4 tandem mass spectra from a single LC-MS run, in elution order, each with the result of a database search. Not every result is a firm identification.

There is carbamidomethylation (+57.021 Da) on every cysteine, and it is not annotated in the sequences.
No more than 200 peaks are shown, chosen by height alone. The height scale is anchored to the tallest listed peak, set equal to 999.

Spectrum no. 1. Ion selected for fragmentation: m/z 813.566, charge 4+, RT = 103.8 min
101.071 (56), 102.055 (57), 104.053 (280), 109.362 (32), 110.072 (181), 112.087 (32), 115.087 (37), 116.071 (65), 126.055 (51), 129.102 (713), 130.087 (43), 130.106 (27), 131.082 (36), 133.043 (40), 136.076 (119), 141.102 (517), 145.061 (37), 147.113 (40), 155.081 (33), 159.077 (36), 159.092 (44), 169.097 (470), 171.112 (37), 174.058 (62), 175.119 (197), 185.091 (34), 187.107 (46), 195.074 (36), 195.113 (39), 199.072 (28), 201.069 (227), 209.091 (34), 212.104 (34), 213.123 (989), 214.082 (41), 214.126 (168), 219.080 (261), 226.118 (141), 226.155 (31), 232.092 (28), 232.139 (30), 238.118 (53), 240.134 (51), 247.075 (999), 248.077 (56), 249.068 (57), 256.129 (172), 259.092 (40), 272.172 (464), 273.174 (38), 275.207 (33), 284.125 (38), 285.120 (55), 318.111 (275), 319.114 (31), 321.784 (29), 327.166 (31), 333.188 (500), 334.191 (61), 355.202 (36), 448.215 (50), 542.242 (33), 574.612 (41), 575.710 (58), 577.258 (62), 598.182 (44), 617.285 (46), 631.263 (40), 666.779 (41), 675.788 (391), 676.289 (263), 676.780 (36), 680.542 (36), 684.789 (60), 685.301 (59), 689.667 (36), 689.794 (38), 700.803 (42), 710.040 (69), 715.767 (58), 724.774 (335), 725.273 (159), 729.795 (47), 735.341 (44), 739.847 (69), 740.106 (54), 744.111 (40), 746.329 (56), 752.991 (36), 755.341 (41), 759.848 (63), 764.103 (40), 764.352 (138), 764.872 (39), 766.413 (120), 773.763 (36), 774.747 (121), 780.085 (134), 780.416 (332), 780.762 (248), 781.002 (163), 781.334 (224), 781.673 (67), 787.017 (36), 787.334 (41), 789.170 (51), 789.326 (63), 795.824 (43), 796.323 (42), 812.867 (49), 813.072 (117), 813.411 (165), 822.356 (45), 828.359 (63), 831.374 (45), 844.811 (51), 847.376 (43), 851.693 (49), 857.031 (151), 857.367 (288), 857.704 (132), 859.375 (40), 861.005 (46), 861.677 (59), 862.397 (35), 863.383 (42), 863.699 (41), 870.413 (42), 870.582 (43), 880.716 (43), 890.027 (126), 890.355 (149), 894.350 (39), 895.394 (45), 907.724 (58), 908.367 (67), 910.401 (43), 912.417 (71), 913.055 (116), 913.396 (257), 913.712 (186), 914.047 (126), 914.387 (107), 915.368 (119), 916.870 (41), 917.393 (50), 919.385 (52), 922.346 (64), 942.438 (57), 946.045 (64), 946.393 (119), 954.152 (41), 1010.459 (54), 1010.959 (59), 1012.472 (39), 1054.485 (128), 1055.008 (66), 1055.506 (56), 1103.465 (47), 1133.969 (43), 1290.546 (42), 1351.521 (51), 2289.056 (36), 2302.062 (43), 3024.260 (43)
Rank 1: MDAPASGSACSGLNKQEPGGSHGS[Phospho]ET[Phospho]EDTGR picked at isotope +1, likely; else MDAPASGSACSGLNKQEPGGS[Phospho]HGS[Phospho]ETEDTGR picked at isotope +1, unlikely
Localization is not certain.
Fragment matches (first sequence):
y(1)+: 175.12
y(2)+: 232.14
y(3)+: 333.19
y(4)+: 448.22
y(5)+: 577.26
y(14)++: 773.76
y(26)+++: 922.35
b(2)+: 247.08
b(3)+: 318.11
y(10)-H3PO4++: 575.71
y(14)-H3PO4++: 724.77
a(2)+: 219.08
int. PGG: 212.10
int. SGS-H2O: 214.08
int. SGS: 232.09
int. PAS-H2O: 238.12
int. APA: 240.13
int. PAS: 256.13
int. DAP: 284.13
int. APAS: 327.17
imm(Q): 101.07
imm(E): 102.06
imm(M): 104.05
imm(H): 110.07
imm(R-NH3): 112.09
imm(C(cam)): 133.04
b(2)+ iso1: 248.08
b(3)+ iso1: 319.11
y(3)+ iso1: 334.19
y(14)-H3PO4++ iso1: 725.27

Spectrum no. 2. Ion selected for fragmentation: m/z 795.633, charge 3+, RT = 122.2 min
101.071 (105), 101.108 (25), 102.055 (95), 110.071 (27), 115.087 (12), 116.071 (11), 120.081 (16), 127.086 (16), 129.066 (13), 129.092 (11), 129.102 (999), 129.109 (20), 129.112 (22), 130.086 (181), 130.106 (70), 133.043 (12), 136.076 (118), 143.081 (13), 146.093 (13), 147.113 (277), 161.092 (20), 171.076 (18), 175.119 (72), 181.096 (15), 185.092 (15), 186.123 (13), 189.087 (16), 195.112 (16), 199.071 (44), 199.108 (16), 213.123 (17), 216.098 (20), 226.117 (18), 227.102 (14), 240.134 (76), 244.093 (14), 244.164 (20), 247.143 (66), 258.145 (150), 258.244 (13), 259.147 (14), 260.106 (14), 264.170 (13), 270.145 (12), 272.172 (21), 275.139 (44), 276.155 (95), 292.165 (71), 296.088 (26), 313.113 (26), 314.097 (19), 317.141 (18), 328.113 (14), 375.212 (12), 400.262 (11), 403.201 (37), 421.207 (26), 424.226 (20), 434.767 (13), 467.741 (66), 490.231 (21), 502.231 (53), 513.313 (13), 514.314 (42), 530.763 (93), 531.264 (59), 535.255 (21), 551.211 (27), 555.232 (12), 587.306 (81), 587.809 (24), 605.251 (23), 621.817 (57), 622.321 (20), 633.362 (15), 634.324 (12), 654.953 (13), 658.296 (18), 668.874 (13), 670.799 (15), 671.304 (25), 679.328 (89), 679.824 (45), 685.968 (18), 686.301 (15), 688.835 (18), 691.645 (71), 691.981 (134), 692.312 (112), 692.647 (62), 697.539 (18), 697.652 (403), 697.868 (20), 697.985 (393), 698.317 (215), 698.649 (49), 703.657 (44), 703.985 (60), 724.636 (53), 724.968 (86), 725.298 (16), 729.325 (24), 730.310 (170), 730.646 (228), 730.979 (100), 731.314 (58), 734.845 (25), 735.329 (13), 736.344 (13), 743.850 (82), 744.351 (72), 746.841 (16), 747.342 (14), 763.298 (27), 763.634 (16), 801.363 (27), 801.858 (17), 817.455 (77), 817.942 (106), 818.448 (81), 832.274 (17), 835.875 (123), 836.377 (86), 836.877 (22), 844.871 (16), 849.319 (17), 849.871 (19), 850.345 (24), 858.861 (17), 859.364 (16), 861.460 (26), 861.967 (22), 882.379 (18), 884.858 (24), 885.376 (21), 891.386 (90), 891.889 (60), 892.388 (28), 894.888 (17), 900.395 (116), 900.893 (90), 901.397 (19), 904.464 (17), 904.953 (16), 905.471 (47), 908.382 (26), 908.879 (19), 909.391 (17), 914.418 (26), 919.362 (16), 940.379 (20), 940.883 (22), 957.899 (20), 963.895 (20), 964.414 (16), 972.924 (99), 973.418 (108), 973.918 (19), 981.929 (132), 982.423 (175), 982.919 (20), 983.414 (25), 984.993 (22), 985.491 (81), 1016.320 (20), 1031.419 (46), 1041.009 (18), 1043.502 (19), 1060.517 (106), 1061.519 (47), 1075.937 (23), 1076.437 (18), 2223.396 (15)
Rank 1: KYES[Phospho]DEDS[Phospho]LGS[Phospho]SGRVCVEK, probable; else KYES[Phospho]DEDS[Phospho]LGSS[Phospho]GRVCVEK, unlikely
Localization is not certain.
Source protein: Eukaryotic elongation factor 2 kinase (EEF2K, O00418)
Fragment matches (first sequence):
y(1)+: 147.11
y(2)+: 276.16
y(4)+: 535.26
y(5)+: 634.32
y(7)++: 424.23
y(8)++: 467.74
b(2)+: 292.17
b(3)+: 421.21
b(6)+: 832.27
y(1)-H2O+: 129.10
y(1)-NH3+: 130.09
y(2)-H2O+: 258.15
y(10)-H3PO4+: 1060.52
y(10)-H3PO4++: 530.76
y(11)-H3PO4++: 587.31
y(12)-H3PO4++: 670.80
y(15)-H3PO4++: 850.35
b(2)-NH3+: 275.14
b(3)-H2O+: 403.20
b(4)-H3PO4+: 490.23
b(5)-H3PO4+: 605.25
b(7)-H3PO4+: 849.32
b(8)-H3PO4+: 1016.32
a(1)+: 101.11
a(2)+: 264.17
imm(E): 102.06
imm(R): 129.11
imm(C(cam)): 133.04
imm(Y): 136.08
y(2)-H2O+ iso1: 259.15
y(10)-H3PO4++ iso1: 531.26
y(11)-H3PO4++ iso1: 587.81
y(10)-H3PO4+ iso1: 1061.52

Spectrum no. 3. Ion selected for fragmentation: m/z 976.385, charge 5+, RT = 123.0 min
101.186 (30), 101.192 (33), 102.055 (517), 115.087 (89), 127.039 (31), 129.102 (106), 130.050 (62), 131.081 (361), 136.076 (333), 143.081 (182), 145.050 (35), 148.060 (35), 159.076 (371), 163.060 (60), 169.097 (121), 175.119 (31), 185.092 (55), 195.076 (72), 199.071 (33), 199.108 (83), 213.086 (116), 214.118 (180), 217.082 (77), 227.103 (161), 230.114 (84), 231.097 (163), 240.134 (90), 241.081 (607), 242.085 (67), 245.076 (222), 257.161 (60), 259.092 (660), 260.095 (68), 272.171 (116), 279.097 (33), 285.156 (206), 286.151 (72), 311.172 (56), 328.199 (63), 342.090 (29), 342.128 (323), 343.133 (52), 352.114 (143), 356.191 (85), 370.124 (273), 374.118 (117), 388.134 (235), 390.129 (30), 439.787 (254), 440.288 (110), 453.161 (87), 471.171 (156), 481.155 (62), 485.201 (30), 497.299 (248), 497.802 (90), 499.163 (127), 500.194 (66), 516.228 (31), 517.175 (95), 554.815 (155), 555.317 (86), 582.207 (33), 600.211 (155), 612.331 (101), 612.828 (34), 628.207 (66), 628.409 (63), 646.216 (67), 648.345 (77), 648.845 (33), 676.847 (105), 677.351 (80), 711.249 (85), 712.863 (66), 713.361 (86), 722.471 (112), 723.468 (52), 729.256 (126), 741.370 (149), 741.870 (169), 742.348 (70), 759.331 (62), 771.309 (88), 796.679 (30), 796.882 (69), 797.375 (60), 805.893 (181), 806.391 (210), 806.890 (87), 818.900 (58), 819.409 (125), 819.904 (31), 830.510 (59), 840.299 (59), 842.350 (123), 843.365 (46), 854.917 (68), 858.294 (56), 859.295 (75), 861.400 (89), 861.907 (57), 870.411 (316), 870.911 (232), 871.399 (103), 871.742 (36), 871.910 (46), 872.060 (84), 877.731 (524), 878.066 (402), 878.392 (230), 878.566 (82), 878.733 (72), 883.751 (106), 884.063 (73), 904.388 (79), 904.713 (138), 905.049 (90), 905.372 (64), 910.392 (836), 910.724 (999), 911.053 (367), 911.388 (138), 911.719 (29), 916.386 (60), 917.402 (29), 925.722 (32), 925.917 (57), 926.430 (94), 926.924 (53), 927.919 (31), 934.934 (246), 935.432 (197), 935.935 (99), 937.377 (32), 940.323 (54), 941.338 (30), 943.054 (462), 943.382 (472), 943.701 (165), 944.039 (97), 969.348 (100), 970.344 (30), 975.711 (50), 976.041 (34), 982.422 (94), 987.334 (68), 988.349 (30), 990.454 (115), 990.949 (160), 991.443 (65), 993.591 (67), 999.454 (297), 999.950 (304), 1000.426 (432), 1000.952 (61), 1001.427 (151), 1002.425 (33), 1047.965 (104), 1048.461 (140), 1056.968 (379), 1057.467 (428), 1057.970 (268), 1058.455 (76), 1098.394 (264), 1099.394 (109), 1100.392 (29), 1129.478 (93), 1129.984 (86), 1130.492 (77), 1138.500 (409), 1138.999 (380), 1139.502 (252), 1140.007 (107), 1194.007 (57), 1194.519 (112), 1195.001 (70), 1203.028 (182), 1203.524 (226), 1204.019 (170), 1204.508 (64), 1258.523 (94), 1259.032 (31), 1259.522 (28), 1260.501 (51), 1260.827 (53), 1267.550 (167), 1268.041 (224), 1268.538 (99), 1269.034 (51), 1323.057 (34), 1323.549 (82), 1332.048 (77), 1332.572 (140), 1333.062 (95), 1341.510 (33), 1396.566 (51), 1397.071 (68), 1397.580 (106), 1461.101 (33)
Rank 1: SAAGS[Phospho]EKEEEPEDEEEEEEEEEYDEEEEEEDDDRPPKKPR picked at isotope +2, confident
Source protein: Transcription elongation factor SPT5 (SUPT5H, O00267)
Fragment matches:
y(1)+: 175.12
y(2)+: 272.17
y(6)+: 722.47
y(7)++: 439.79
y(8)+: 993.59
y(8)++: 497.30
y(9)++: 554.82
y(10)++: 612.33
y(11)++: 676.85
y(12)++: 741.37
y(13)++: 805.89
y(14)++: 870.41
y(15)++: 934.93
y(16)++: 999.45
y(17)++: 1056.97
y(18)++: 1138.50
y(18)+++: 759.33
y(19)++: 1203.03
y(20)++: 1267.55
y(21)++: 1332.05
y(22)++: 1396.57
y(23)++: 1461.10
b(2)+: 159.08
b(3)+: 230.11
b(9)+: 969.35
b(10)+: 1098.39
y(13)-H2O++: 796.88
y(14)-H2O++: 861.40
y(15)-H2O++: 925.92
y(15)-NH3++: 926.43
y(16)-H2O++: 990.45
y(16)-NH3++: 990.95
y(17)-H2O++: 1047.97
y(19)-H2O++: 1194.01
y(19)-NH3++: 1194.52
y(20)-H2O++: 1258.52
y(21)-H2O++: 1323.06
y(21)-NH3++: 1323.55
b(6)-H3PO4+: 485.20
b(10)-H3PO4+: 1000.43
b(13)-H2O++: 711.25
a(2)+: 131.08
int. PED: 342.13
int. EEE-H2O: 370.12
int. EDE: 374.12
int. EEE: 388.13
int. EPED: 471.17
int. EKEE: 516.23
int. EEEE: 517.18
int. PEDEE: 600.21
int. PEDEEE: 729.26
imm(E): 102.06
imm(Y): 136.08
int. PED iso1: 343.13
y(7)++ iso1: 440.29
y(8)++ iso1: 497.80
y(9)++ iso1: 555.32
y(10)++ iso1: 612.83
y(11)++ iso1: 677.35
y(6)+ iso1: 723.47
y(12)++ iso1: 741.87
y(13)++ iso1: 806.39
y(13)++ iso2: 806.89
y(14)-H2O++ iso1: 861.91
y(14)++ iso1: 870.91
y(15)-NH3++ iso1: 926.92
y(15)++ iso1: 935.43
y(15)++ iso2: 935.94
b(9)+ iso1: 970.34
y(16)-NH3++ iso1: 991.44
y(16)++ iso1: 999.95
b(10)-H3PO4+ iso1: 1001.43
b(10)-H3PO4+ iso2: 1002.43
y(17)-H2O++ iso1: 1048.46
y(17)++ iso1: 1057.47
y(17)++ iso2: 1057.97
b(10)+ iso1: 1099.39
b(10)+ iso2: 1100.39
y(18)++ iso1: 1139.00
y(18)++ iso2: 1139.50
y(18)++ iso3: 1140.01
y(19)++ iso1: 1203.52
y(19)++ iso2: 1204.02
y(20)-H2O++ iso1: 1259.03
y(20)++ iso1: 1268.04
y(20)++ iso2: 1268.54
y(20)++ iso3: 1269.03
y(22)++ iso1: 1397.07
y(22)++ iso2: 1397.58

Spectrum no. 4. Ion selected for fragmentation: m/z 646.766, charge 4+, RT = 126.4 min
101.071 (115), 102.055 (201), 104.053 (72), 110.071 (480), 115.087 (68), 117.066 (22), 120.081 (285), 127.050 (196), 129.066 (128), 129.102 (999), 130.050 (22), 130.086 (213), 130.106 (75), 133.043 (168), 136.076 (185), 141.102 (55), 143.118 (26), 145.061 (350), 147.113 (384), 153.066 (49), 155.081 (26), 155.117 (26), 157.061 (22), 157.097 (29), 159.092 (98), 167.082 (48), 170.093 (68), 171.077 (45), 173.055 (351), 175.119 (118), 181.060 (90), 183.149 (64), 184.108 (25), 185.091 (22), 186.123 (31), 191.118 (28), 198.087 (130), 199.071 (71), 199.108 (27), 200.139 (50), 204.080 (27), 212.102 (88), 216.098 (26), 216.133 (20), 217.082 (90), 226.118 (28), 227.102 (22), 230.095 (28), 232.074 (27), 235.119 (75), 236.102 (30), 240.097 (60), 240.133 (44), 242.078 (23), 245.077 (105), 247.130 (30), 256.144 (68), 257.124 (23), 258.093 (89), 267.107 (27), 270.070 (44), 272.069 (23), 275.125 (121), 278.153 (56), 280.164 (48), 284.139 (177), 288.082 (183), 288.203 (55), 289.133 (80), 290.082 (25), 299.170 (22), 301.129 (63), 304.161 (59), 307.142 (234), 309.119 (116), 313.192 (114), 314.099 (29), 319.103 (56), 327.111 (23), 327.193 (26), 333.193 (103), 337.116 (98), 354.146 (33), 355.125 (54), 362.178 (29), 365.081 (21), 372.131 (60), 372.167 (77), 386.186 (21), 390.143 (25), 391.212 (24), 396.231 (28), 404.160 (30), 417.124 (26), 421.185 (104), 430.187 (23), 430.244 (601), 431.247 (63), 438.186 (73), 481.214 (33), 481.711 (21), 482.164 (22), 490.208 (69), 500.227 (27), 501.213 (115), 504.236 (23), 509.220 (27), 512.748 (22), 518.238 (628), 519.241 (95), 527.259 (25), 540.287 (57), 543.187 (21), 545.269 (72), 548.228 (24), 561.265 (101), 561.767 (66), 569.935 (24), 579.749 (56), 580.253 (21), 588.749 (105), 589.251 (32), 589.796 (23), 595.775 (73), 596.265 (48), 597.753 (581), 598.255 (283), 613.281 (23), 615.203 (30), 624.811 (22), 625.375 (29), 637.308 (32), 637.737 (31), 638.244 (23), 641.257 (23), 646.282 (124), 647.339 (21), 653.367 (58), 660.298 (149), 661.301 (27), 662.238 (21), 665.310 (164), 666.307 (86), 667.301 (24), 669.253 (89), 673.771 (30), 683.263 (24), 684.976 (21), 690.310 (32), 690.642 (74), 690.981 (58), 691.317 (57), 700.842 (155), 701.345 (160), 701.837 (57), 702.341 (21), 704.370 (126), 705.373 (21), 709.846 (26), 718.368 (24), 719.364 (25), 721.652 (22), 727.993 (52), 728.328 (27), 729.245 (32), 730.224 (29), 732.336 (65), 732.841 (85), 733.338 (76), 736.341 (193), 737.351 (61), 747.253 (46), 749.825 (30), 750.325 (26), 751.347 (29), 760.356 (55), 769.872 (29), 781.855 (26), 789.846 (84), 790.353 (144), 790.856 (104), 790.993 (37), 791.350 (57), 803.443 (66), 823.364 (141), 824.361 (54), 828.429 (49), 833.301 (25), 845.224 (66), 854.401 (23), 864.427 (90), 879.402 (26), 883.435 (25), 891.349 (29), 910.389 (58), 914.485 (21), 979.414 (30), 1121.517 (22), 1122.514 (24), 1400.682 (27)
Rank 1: N[Deamidated]GDECAYHHPIS[Phospho]PCKAFPNCK picked at isotope +1, probable
Source protein: Zinc finger CCCH domain-containing protein 14 (ZC3H14, Q6PJT7)
Fragment matches:
y(1)+: 147.11
y(2)+: 307.14
y(3)+: 421.19
y(4)+: 518.24
y(5)+: 665.31
y(6)+: 736.34
y(9)+: 1121.52
y(9)++: 561.27
y(12)++: 749.83
y(12)+++: 500.23
b(2)+: 173.06
b(3)+: 288.08
b(4)+: 417.12
b(9)++: 543.19
y(1)-H2O+: 129.10
y(1)-NH3+: 130.09
y(2)-H2O+: 289.13
y(3)-NH3+: 404.16
y(4)-NH3+: 501.21
y(10)-H3PO4++: 595.78
y(12)-H3PO4+: 1400.68
y(12)-H3PO4++: 700.84
b(3)-H2O+: 270.07
a(2)+: 145.06
int. PNC: 372.13
int. AYH: 372.17
int. PCK: 386.19
int. YHH: 438.19
int. PCKAFP: 701.35
imm(E): 102.06
imm(H): 110.07
imm(F): 120.08
imm(C(cam)): 133.04
imm(Y): 136.08
y(1)-H2O+ iso1: 130.11
y(4)+ iso1: 519.24
y(9)++ iso1: 561.77
y(6)+ iso1: 737.35
y(12)++ iso1: 750.33
y(9)+ iso1: 1122.51

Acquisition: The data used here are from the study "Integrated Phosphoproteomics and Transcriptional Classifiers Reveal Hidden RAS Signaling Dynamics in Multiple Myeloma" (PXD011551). The origin of the sample is Homo sapiens. Experimental condition: health: multiple myeloma; strain: AMO-1; extract: phosphopeptide enrichment (Fe3+-IMAC). Proteolytic enzyme: trypsin. Precursors were fragmented using HCD; instrument: Q Exactive Plus.